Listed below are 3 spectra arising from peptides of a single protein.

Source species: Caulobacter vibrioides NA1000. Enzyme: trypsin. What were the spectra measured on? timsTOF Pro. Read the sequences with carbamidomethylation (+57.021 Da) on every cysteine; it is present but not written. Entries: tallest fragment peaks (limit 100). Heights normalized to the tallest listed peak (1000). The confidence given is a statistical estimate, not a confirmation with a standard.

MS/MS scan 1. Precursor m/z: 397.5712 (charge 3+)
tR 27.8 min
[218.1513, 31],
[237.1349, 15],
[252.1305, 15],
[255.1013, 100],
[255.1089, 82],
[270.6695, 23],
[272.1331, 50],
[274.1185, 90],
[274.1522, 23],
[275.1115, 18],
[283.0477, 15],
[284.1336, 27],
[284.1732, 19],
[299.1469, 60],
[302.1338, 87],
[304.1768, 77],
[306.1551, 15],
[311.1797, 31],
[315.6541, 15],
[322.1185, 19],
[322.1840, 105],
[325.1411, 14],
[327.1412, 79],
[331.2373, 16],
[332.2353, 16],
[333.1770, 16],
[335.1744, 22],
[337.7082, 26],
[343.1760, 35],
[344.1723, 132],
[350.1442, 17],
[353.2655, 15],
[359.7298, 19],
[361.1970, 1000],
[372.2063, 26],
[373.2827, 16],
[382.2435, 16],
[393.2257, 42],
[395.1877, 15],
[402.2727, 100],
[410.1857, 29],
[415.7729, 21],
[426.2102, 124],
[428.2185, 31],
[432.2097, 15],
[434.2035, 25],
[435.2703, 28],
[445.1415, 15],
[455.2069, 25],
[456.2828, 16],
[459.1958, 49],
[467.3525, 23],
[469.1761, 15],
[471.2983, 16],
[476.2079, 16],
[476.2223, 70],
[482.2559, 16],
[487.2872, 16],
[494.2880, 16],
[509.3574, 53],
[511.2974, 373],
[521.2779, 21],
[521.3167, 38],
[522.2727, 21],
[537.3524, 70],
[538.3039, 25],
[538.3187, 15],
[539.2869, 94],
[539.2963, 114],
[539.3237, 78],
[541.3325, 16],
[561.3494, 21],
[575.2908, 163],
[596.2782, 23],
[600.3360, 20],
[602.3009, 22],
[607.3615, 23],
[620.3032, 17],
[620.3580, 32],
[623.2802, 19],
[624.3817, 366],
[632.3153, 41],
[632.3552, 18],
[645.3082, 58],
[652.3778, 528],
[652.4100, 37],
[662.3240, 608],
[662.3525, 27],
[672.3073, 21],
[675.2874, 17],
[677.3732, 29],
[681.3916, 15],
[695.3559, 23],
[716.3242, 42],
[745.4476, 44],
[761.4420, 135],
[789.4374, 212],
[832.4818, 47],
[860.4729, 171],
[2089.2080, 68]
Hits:
1) DRPGLLHALAK (0.99)
Explained peaks:
218.1513  y2
331.2373  y3
402.2727  y4
539.3237  y5
652.4100  y6
272.1331  b2
426.2102  b4
539.2963  b5
652.3778  b6
789.4374  b7
860.4729  b8
487.2872  b9^2
255.1089  b2-NH3
521.2779  b5-H2O
522.2727  b5-NH3
511.2974  a5
624.3817  a6
761.4420  a7
832.4818  a8
393.2257  internal HALA
435.2703  internal LLHA

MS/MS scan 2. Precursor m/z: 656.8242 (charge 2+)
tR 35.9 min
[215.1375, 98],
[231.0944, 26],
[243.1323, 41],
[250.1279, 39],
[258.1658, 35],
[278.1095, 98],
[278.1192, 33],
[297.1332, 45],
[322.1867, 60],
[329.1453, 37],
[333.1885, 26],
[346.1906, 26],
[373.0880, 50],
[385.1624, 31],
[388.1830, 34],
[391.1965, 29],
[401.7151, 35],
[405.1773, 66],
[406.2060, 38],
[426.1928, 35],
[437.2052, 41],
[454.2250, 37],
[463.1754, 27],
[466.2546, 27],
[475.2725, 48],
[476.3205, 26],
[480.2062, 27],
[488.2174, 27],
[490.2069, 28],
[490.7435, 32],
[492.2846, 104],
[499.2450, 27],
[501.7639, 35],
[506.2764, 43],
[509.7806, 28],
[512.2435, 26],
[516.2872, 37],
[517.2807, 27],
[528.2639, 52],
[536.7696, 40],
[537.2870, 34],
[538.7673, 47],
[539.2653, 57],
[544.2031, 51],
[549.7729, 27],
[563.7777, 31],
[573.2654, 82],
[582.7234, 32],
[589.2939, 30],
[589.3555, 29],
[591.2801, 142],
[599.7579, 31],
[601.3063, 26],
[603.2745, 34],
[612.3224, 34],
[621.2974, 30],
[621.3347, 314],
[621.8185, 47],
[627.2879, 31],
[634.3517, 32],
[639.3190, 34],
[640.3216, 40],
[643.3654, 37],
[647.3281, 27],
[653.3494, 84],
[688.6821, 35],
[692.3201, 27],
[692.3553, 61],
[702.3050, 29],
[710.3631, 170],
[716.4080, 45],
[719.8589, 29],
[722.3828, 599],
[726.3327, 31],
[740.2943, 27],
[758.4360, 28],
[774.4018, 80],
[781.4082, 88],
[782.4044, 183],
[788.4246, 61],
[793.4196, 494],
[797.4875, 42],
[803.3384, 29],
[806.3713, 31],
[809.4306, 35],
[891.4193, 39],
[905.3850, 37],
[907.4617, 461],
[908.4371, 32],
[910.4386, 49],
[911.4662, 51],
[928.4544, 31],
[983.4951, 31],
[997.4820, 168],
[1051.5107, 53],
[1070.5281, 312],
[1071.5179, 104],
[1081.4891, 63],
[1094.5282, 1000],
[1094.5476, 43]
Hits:
1) ELYNATEAVFR (0.90)
Explained peaks:
322.1867  y2
621.3347  y5
722.3828  y6
793.4196  y7
907.4617  y8
1070.5281  y9
243.1323  b2
591.2801  b5
692.3201  b6
475.2725  y4-NH3
388.1830  b3-H2O
573.2654  b5-H2O
215.1375  a2
391.1965  internal LYN

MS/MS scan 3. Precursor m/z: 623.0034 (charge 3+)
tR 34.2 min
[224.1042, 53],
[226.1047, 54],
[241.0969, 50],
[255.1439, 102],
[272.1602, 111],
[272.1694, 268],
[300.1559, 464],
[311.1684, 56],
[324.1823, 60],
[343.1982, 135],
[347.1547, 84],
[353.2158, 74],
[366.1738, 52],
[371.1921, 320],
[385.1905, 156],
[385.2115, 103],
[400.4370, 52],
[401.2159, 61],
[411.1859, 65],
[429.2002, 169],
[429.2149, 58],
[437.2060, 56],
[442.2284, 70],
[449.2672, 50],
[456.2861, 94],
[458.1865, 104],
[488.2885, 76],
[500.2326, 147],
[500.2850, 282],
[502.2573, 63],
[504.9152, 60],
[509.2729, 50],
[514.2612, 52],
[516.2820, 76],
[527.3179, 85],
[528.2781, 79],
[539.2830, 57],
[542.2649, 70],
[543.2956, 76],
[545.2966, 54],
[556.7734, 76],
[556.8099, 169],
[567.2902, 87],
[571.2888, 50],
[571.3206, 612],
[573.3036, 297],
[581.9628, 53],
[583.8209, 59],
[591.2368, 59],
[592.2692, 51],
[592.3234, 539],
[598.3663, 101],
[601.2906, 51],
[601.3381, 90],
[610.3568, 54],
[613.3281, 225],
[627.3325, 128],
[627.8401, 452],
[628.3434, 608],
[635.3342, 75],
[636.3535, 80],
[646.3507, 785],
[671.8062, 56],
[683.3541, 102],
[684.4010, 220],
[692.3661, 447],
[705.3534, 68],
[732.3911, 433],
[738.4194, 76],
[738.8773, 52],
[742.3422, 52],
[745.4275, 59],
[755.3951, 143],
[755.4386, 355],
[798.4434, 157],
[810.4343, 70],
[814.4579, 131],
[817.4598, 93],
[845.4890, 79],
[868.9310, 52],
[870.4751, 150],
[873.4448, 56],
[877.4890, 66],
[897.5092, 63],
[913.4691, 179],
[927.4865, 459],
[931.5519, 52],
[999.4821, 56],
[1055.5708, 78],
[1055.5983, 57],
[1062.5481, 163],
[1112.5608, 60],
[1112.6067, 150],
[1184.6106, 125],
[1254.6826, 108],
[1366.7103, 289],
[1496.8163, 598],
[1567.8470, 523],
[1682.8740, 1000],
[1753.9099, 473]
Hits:
1) LADALEAAGKGDALAVEPR (0.99)
Explained peaks:
272.1694  y2
401.2159  y3
500.2850  y4
571.3206  y5
684.4010  y6
755.4386  y7
870.4751  y8
927.4865  y9
1055.5708  y10
1112.6067  y11
556.8099  y11^2
592.3234  y12^2
1254.6826  y13
627.8401  y13^2
692.3661  y14^2
1496.8163  y15
1567.8470  y16
1682.8740  y17
1753.9099  y18
300.1559  b3
371.1921  b4
613.3281  b6
755.3951  b8
1112.5608  b12
556.7734  b12^2
255.1439  y2-NH3
738.4194  y7-NH3
583.8209  y12-NH3^2
1366.7103  y14-NH3
683.3541  y14-H2O^2
868.9310  y18-NH3^2
272.1602  a3
343.1982  a4
385.2115  internal ALEA
429.2002  internal DALE
628.3434  y13^2 isotope

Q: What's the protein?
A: Bifunctional uridylyltransferase/uridylyl-removing enzyme (glnD, B8GWX0).

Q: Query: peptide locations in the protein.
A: ELYNATEAVFR (644-654), LADALEAAGKGDALAVEPR (801-819), DRPGLLHALAK (855-865).

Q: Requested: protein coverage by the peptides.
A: 4% coverage, from 41 of 940 residues.